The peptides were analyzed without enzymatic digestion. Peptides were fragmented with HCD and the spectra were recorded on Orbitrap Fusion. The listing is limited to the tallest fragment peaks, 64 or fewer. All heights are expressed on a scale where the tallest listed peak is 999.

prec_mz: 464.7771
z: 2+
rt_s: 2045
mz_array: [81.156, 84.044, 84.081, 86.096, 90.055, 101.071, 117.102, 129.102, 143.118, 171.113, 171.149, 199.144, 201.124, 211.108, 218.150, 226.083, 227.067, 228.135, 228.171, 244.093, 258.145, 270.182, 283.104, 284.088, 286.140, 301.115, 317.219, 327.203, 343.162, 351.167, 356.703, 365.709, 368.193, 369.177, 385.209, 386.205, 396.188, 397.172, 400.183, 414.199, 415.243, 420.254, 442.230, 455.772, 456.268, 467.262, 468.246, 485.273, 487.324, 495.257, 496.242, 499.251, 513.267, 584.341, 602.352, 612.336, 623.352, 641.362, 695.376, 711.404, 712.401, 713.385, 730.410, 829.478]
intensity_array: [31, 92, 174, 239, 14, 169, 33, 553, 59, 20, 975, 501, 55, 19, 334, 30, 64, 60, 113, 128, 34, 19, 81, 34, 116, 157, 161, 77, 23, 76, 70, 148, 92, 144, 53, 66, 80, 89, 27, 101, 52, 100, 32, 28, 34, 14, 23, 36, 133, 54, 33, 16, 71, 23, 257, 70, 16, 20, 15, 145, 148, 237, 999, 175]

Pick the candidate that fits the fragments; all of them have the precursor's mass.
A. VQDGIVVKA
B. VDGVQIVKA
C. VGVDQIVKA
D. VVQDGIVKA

VVQDGIVKA (D). Matched b and y ions: 12 for A, 9 for B, 9 for C and 16 for D.

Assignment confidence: 99%
Explained peaks: 84.044 imm Q-17; 84.081 imm K-17; 86.096 imm L/I; 90.055 y1; 101.071 imm Q; 143.118 internal GI-28; 171.113 internal GI; 171.149 a2; 199.144 b2; 201.124 y2-17; 218.150 y2; 228.135 internal VQ; 228.171 internal VK; 244.093 internal QD; 270.182 internal GIV; 286.140 internal DGI; 301.115 internal QDG; 317.219 y3; 327.203 b3; 343.162 internal VQD; 356.703 y7-18(2+); 365.709 y7(2+); 385.209 internal DGIV; 400.183 internal VQDG; 414.199 internal QDGI; 415.243 y8(2+); 420.254 b8(2+); 442.230 b4; 455.772 prec-18(2+); 456.268 prec-17(2+); 487.324 y5; 499.251 b5; 584.341 y6-18; 602.352 y6; 612.336 b6; 711.404 b7; 712.401 y7-18; 713.385 y7-17; 730.410 y7; 829.478 y8